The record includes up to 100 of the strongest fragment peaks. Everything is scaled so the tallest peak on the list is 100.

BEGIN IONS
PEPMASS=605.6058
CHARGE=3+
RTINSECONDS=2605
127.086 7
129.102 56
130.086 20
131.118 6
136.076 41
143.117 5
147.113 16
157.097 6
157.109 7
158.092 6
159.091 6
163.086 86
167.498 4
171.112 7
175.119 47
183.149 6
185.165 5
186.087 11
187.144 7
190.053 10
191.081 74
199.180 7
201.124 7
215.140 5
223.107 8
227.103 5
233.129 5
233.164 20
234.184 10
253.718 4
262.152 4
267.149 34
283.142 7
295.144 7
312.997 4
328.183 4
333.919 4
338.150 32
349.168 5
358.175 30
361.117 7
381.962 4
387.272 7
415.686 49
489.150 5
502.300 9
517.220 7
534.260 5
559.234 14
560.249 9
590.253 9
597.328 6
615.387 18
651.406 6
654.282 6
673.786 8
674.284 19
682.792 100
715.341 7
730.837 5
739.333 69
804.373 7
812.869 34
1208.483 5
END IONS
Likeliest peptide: [+43.0058]-FFIGQFSDDRHC[+57.0215]SR, very high
Error: +0.1 ppm
Bond coverage: 9 of 13
From protein: DNA mismatch repair protein Msh6 (MSH6, P52701)
Protein positions: 568-581
Protein's organism: Homo sapiens
Ions assigned: 143.117 int. IG-28 | 157.109 y1-18 | 158.092 y1-17 | 163.086 a1 | 171.112 int. IG | 175.119 y1 | 186.087 int. GQ | 191.081 b1 | 262.152 y2 | 338.150 b2 | 349.168 y5-18^2 | 358.175 y5^2 | 415.686 y6^2 | 590.253 y9^2 | 654.282 y10^2 | 673.786 y11-18^2 | 674.284 y11-17^2 | 682.792 y11^2 | 715.341 y5 | 739.333 y12^2 | 812.869 y13^2

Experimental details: The material is from Homo sapiens. Recorded for this sample: material: lung tissue; clinical group: lung squamous cell carcinoma tumor; method: label-free LC-MS/MS, Q Exactive, basic reversed-phase fractionation; fraction: bRPLC fraction 06. Proteins were digested with trypsin. MS/MS fragmentation: HCD.